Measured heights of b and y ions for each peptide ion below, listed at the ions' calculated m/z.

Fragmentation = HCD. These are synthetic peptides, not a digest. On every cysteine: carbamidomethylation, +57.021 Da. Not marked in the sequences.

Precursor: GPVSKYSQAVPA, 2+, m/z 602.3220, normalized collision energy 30
155.081 [2] = b2 / 187.108 [100] = y2 / 254.150 [1] = b3 / 341.182 [1] = b4 / 424.219 [2] = b8(2+) / 459.738 [4] = b9(2+) /
469.277 [3] = b5 / 632.340 [3] = b6 / 719.372 [2] = b7 / 847.431 [4] = b8 / 918.468 [14] = b9 / 1017.536 [36] = b10

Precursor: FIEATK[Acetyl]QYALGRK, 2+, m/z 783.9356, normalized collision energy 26
147.113 [4] = y1 / 261.160 [49] = b2 / 303.214 [4] = y2 / 360.235 [33] = y3 / 390.202 [22] = b3 / 461.239 [11] = b4 /
473.319 [20] = y4 / 503.296 [2] = y8(2+) / 544.357 [27] = y5 / 553.819 [13] = y9(2+) / 562.287 [4] = b5 / 589.338 [42] = y10(2+) /
653.859 [100] = y11(2+) / 707.420 [35] = y6 / 710.401 [21] = y12(2+) / 710.883 [8] = b12(2+) / 732.393 [7] = b6 / 835.478 [48] = y7 /
860.451 [11] = b7 / 1005.584 [35] = y8 / 1023.515 [2] = b8 / 1106.632 [49] = y9 / 1177.669 [47] = y10 / 1207.636 [3] = b10 /
1306.711 [66] = y11 / 1420.758 [7] = b12

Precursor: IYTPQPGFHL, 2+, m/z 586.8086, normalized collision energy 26
132.102 [3] = y1 / 269.161 [8] = y2 / 277.155 [65] = b2 / 378.202 [31] = b3 / 398.211 [36] = y7(2+) / 448.735 [35] = y8(2+) /
521.261 [14] = b9(2+) / 570.303 [62] = y5 / 603.314 [2] = b5 / 698.362 [4] = y6 / 795.415 [100] = y7 / 896.462 [65] = y8 /
1041.515 [5] = b9 / 1059.526 [13] = y9

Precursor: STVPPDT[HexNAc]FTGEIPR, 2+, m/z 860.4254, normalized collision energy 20
272.172 [2] = y2 / 288.155 [1] = b3 / 716.851 [100] = y11(2+) / 766.386 [4] = y12(2+) / 1335.643 [2] = y10 / 1432.695 [5] = y11

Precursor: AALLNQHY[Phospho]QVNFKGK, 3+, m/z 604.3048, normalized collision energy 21
143.081 [21] = b2 / 204.134 [3] = y2 / 256.166 [33] = b3 / 369.250 [8] = b4 / 479.298 [2] = y4 / 483.293 [1] = b5 /
560.253 [10] = b9(2+) / 593.341 [13] = y5 / 600.782 [11] = y9(2+) / 609.787 [7] = b10(2+) / 664.811 [6] = y10(2+) / 692.409 [6] = y6 /
721.832 [82] = y11(2+) / 778.375 [100] = y12(2+) / 832.901 [1] = b14(2+) / 834.917 [97] = y13(2+) / 870.435 [11] = y14(2+)

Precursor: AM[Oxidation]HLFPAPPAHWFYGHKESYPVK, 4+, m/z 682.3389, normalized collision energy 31
147.113 [34] = y1 / 219.080 [4] = b2 / 343.234 [24] = y3 / 356.139 [23] = b3 / 357.176 [10] = b6(2+) / 425.737 [5] = y7(2+) /
441.221 [21] = b8(2+) / 469.223 [26] = b4 / 494.267 [6] = y8(2+) / 506.297 [6] = y4 / 559.944 [10] = y13(3+) / 593.329 [7] = y5 /
604.309 [9] = y10(2+) / 615.974 [6] = y15(3+) / 616.291 [47] = b5 / 648.325 [100] = y16(3+) / 677.843 [9] = y11(2+) / 704.355 [11] = y18(3+) /
722.372 [18] = y6 / 753.378 [20] = y19(3+) / 770.883 [12] = y12(2+) / 784.381 [34] = b7 / 839.412 [17] = y13(2+) / 874.931 [11] = y14(2+) /
881.434 [9] = b8 / 923.457 [44] = y15(2+) / 971.984 [49] = y16(2+) / 1007.502 [9] = y17(2+) / 1044.547 [7] = y9 / 1056.029 [8] = y18(2+) /
1207.611 [8] = y10 / 1354.679 [7] = y11